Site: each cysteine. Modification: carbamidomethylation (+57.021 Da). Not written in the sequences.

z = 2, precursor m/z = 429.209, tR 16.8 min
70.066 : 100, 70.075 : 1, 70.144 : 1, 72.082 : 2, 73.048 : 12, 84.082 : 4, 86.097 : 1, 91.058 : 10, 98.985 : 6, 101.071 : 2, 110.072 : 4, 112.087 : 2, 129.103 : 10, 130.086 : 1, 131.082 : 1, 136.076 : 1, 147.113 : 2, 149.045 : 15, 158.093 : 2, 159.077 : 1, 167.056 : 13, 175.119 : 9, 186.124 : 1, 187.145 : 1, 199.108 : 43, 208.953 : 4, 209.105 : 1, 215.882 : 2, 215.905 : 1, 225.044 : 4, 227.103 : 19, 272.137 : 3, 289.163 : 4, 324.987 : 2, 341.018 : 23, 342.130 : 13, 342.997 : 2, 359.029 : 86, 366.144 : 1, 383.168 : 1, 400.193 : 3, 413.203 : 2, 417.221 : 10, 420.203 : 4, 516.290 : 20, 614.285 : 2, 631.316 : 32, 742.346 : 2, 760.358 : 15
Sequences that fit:
1) PEDVQNR: 0.99
Chemical formula: C34H56N12O14
Backbone bonds with an ion: 6 of 6
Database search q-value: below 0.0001
Protein: Ribulose bisphosphate carboxylase large chain (rbcL, P24313)
Protein positions: 2-8
Organism: Ectocarpus siliculosus
Peak labels: 175.12 y1 | 289.16 y2 | 417.22 y3 | 516.29 y4 | 631.32 y5 | 760.36 y6 | 227.10 b2 | 342.13 b3 | 158.09 y1-NH3 | 272.14 y2-NH3 | 400.19 y3-NH3 | 614.29 y5-NH3 | 742.35 y6-H2O | 199.11 a2 | 420.20 prec-H2O++ | 70.07 imm. P | 72.08 imm. V | 101.07 imm. Q | 112.09 imm. R-NH3

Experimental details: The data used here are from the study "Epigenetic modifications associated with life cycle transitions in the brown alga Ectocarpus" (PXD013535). The material is from Ectocarpus siliculosus. The sample: strain: Ec32; material: histones from isolated nuclei; extract: acid-extracted histones, SDS-PAGE gel band, protease digest. The protease used was trypsin. Peptides were fragmented with HCD and the spectra were recorded on Q Exactive HF-X.